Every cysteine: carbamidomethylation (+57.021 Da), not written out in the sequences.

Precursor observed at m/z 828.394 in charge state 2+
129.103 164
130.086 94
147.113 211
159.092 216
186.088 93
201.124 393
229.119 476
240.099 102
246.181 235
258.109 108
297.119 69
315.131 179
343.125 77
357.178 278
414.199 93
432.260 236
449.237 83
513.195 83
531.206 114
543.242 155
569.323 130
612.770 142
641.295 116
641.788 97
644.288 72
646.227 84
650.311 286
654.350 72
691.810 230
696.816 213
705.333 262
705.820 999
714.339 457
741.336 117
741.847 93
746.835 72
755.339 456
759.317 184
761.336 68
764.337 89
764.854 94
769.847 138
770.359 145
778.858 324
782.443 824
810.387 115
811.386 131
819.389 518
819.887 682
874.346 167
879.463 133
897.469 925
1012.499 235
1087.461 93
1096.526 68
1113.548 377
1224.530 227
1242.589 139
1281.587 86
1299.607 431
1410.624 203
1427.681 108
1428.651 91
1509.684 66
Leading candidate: VEQGETDDGRHWVK [high, 99%]
Modified residues: none; Formula: C70H106N22O25; Monoisotopic mass: 1654.7699 Da; Backbone bonds with an ion: 12 of 13; Source protein: Aminopeptidase N (pepN, A0A6L9JHA6); Position in protein: 162-175; Precursor neutral mass: 1654.773 Da; Residues whose order the peaks leave open: G9-R10
Annotated peaks: y1-18 (129.103), y1-17 (130.086), y1 (147.113), Imm-W (159.092), internal QG (186.088), a2 (201.124), b2 (229.119), internal EQ-18 (240.099), y2 (246.181), internal EQ (258.109), internal EQG-18 (297.119), internal EQG (315.131), b3 (357.178), b4 (414.199), y3 (432.260), y7^2 (449.237), b5 (543.242), y4 (569.323), b11^2 (612.770), y11-18^2 (641.295), y11-17^2 (641.788), b6 (644.288), y11^2 (650.311), y12-18^2 (705.333), y12^2 (714.339), b13-17^2 (746.835), b13^2 (755.339), b7 (759.317), y13-18^2 (769.847), y13-18^2+i (770.359), y13^2 (778.858), y6 (782.443), precursor-18^2 (819.389), precursor-17^2 (819.887), b8 (874.346), y7-18 (879.463), y7 (897.469), y8 (1012.499), b10 (1087.461), y9-17 (1096.526), y9 (1113.548), b11 (1224.530), y10 (1242.589), y11-18 (1281.587), y11 (1299.607), b12 (1410.624), y12 (1427.681), b13 (1509.684)

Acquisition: The sample analysed here came from Photorhabdus laumondii. Protein cleavage by trypsin. Spectrometer: Q Exactive.